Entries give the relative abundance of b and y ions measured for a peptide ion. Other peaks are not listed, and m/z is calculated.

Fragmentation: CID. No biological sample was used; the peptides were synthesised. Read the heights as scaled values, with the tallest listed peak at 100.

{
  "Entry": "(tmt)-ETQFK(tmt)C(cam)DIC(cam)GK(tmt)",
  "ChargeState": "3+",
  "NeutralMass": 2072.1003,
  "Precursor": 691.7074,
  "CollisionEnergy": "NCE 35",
  "mz": [359.213, 376.276, 433.297, 460.260, 546.826, 588.319, 593.328, 626.842, 669.867, 684.355, 706.412, 735.387, 740.897, 743.402, 807.431, 820.912, 821.439, 849.423, 857.955, 981.469, 1367.703],
  "y": [13, 4, 17, 6, 25, 7, 33, 12, 11, 50, 100, 4, 13, 10, 12, 4, 21, 7, 40, 10, 2],
  "assignment": ["b(1)", "y(1)", "y(2)", "b(2)", "b(5)²⁺", "b(3)", "y(3)", "b(6)²⁺", "y(7)²⁺", "b(7)²⁺", "y(4)", "b(4)", "b(8)²⁺", "y(8)²⁺", "y(9)²⁺", "b(9)²⁺", "y(5)", "b(10)²⁺", "y(10)²⁺", "y(6)", "b(7)"]
}

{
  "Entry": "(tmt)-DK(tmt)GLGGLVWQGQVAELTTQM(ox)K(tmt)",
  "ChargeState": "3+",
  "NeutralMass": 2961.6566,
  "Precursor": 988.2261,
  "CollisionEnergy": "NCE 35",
  "mz": [345.197, 376.276, 465.295, 523.311, 548.299, 550.347, 583.818, 599.882, 633.352, 651.370, 692.921, 752.417, 756.951, 759.477, 785.461, 789.922, 849.491, 853.465, 872.561, 882.961, 899.025, 929.582, 932.495, 934.543, 966.549, 999.065, 1017.548, 1055.607, 1095.592, 1099.688, 1102.601, 1106.130, 1131.112, 1156.654, 1166.629, 1198.756, 1220.684, 1265.697, 1294.201, 1309.741, 1384.835, 1393.756, 1450.777, 1512.894, 1569.915, 1578.836, 1697.974, 1764.915],
  "y": [6, 13, 1, 6, 2, 6, 5, 18, 3, 11, 17, 16, 31, 3, 9, 8, 45, 27, 2, 7, 73, 5, 4, 50, 100, 26, 2, 30, 16, 8, 7, 27, 1, 11, 27, 12, 15, 12, 8, 9, 8, 3, 8, 6, 2, 1, 1, 2],
  "assignment": ["b(1)", "y(1)", "b(5)²⁺", "y(2)", "y(7)²⁺", "b(7)²⁺", "y(8)²⁺", "b(8)²⁺", "y(9)²⁺", "y(3)", "b(9)²⁺", "y(4)", "b(10)²⁺", "b(3)", "b(11)²⁺", "y(12)²⁺", "b(12)²⁺", "y(5)", "b(4)", "y(13)²⁺", "b(13)²⁺", "b(5)", "y(14)²⁺", "b(14)²⁺", "y(6)", "b(15)²⁺", "y(16)²⁺", "b(16)²⁺", "y(7)", "b(7)", "y(18)²⁺", "b(17)²⁺", "y(19)²⁺", "b(18)²⁺", "y(8)", "b(8)", "b(19)²⁺", "y(9)", "b(20)²⁺", "y(20)²⁺", "b(9)", "y(10)", "y(11)", "b(10)", "b(11)", "y(12)", "b(12)", "y(13)"]
}

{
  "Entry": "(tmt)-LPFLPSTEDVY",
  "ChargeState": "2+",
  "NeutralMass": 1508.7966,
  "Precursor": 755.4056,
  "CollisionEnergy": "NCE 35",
  "mz": [343.254, 396.177, 440.307, 525.219, 587.375, 626.267, 700.460, 713.299, 797.512, 810.352, 884.544, 923.436, 985.592, 1114.635, 1167.557, 1229.661],
  "y": [23, 5, 3, 5, 21, 10, 100, 15, 5, 36, 10, 13, 5, 8, 31, 31],
  "assignment": ["b(1)", "y(3)", "b(2)", "y(4)", "b(3)", "y(5)", "b(4)", "y(6)", "b(5)", "y(7)", "b(6)", "y(8)", "b(7)", "b(8)", "y(10)", "b(9)"]
}

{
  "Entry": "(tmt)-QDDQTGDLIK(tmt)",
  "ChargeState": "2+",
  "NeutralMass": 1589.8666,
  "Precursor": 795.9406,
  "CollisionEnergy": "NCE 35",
  "mz": [358.229, 376.276, 473.256, 489.360, 588.283, 602.444, 716.341, 717.471, 774.492, 817.389, 874.410, 875.540, 989.437, 1003.599, 1102.521, 1118.625, 1215.605, 1233.652],
  "y": [10, 46, 39, 11, 96, 94, 16, 15, 22, 6, 4, 13, 100, 44, 21, 34, 34, 21],
  "assignment": ["b(1)", "y(1)", "b(2)", "y(2)", "b(3)", "y(3)", "b(4)", "y(4)", "y(5)", "b(5)", "b(6)", "y(6)", "b(7)", "y(7)", "b(8)", "y(8)", "b(9)", "y(9)"]
}

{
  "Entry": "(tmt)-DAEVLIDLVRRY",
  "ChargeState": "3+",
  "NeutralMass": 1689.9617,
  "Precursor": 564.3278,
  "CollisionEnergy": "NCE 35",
  "mz": [338.182, 345.197, 353.722, 411.235, 494.283, 545.277, 573.853, 638.375, 644.345, 673.893, 677.401, 757.429, 870.513, 985.540],
  "y": [4, 11, 100, 4, 14, 32, 14, 7, 50, 29, 21, 43, 7, 46],
  "assignment": ["y(2)", "b(1)", "y(5)²⁺", "y(6)²⁺", "y(3)", "b(3)", "y(9)²⁺", "y(10)²⁺", "b(4)", "y(11)²⁺", "b(10)²⁺", "b(5)", "b(6)", "b(7)"]
}

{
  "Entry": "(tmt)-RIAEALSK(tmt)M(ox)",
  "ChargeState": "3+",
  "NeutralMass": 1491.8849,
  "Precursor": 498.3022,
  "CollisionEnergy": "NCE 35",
  "mz": [350.221, 386.271, 442.282, 462.257, 485.798, 610.343, 664.427],
  "y": [60, 40, 100, 20, 40, 40, 40],
  "assignment": ["b(4)²⁺", "b(1)", "b(6)²⁺", "y(6)²⁺", "b(7)²⁺", "y(3)", "b(8)²⁺"]
}